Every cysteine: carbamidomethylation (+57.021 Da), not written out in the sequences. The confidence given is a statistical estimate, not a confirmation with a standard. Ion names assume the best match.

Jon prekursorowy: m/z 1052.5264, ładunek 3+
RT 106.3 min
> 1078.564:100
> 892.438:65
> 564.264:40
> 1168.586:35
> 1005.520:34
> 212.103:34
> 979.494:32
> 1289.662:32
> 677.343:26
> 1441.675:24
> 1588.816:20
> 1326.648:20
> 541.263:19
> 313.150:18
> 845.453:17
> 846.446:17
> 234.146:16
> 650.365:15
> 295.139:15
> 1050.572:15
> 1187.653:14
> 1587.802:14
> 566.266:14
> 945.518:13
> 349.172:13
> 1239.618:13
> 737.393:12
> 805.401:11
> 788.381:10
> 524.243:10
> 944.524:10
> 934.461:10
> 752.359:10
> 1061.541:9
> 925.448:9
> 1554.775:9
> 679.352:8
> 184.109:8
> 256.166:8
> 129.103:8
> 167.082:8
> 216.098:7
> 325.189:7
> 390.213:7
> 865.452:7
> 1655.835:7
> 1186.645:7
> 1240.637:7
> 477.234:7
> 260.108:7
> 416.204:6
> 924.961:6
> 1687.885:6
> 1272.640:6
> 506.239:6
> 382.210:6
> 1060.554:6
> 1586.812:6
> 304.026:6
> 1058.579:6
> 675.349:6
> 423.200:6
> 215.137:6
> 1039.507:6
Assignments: {"129.103": "y1-H2O", "184.109": "int PN-CO", "212.103": "int PN", "215.137": "int TL", "216.098": "int NT", "234.146": "y2", "295.139": "int PNT-H2O", "313.150": "int PNT", "349.172": "y3", "382.210": "b4-H2O", "423.200": "int PNPN", "477.234": "y4", "524.243": "int PNPNT", "541.263": "int PNTLD", "564.264": "y5", "650.365": "b6", "677.343": "y6", "737.393": "b7", "788.381": "y7-NH3", "805.401": "y7", "865.452": "b8", "892.438": "y8", "924.961": "y17-H2O²⁺", "925.448": "y17-NH3²⁺", "979.494": "b9", "1005.520": "y9", "1039.507": "y19²⁺", "1050.572": "a10", "1060.554": "b10-H2O", "1061.541": "b10-NH3", "1078.564": "b10", "1168.586": "y10", "1239.618": "y11", "1272.640": "b12-NH3", "1289.662": "b12", "1326.648": "y12", "1441.675": "y13", "1554.775": "y14", "1655.835": "y15"}
Call: ANTLLHSQNVPNPNTLDSAYLSQLSQDSK
P(correct): 99%
Could also be: none found
Chemical formula: C134H215N39O49
Backbone bonds with an ion: 20 of 28
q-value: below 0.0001
From protein: Cysteine desulfurase (nifS, A0AAI8MPK4)
Organism: Helicobacter cinaedi
Precursor neutral mass: 3154.557 Da
Order taken from the database: A1-H6, P11-N12, P13-N14, S28-K29

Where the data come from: organism=Helicobacter cinaedi CCUG 18818 = ATCC BAA-847. Sample details: strain: ATCC BAA-847. Proteolysis was carried out with trypsin. The data come from Q Exactive HF.